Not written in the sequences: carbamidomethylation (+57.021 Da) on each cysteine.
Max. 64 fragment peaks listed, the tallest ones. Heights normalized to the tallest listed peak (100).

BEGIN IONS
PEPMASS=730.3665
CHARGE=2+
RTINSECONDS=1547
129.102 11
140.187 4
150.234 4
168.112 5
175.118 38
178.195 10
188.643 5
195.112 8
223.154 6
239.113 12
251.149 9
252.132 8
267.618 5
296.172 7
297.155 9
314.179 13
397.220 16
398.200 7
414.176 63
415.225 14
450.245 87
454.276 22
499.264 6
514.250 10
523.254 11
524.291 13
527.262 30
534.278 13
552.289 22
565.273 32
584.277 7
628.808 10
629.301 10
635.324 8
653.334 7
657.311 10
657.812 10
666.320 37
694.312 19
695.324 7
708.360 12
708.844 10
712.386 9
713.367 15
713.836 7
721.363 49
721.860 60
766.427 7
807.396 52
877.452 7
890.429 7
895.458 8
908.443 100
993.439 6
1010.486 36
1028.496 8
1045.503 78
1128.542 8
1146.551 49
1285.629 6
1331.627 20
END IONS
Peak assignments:
168.112	b2-H2O+
175.118	y1+
239.113	int(TH)
296.172	b3-H2O+
297.155	b3-NH3+
314.179	b3+
397.220	b4-H2O+
398.200	b4-NH3+
415.225	b4+
450.245	y3+
514.250	y8-H2O++
523.254	y8++
524.291	a5+
534.278	b5-H2O+
552.289	b5+
565.273	y4+
628.808	y10-H2O++
629.301	y10-NH3++
635.324	b6-H2O+
653.334	b6+
657.311	y11-H2O++
657.812	y11-NH3++
666.320	y11++
694.312	y5+
721.363	precursor-H2O++
721.860	precursor-NH3++
766.427	b7+
807.396	y6+
877.452	b8-H2O+
890.429	y7-H2O+
895.458	b8+
908.443	y7+
1010.486	b9+
1045.503	y8+
1128.542	y9-H2O+
1146.551	y9+
1331.627	y11+
Suggested sequence: KGQTHTLEDFQR
Confidence: firm, 99%
Mods: none
Elemental formula: C62H98N20O21
Matched intensity: 76%
Bond coverage: 9 of 11
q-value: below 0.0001
Protein match: 3-hydroxyacyl-CoA dehydrogenase type-2 (HSD17B10, Q99714)
Location: 105-116
Measured neutral mass: 1458.718 Da
Order taken from the database: G2-Q3, F10-Q11

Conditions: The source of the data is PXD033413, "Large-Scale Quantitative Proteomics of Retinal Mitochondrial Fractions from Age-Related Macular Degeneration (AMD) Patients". Derived from Homo sapiens. The sample: material: retinal pigment epithelium, organelle-enriched fraction; clinical group: early AMD (Minnesota Grading System stage 2). Protein cleavage by trypsin. Instrument = Orbitrap Fusion Lumos.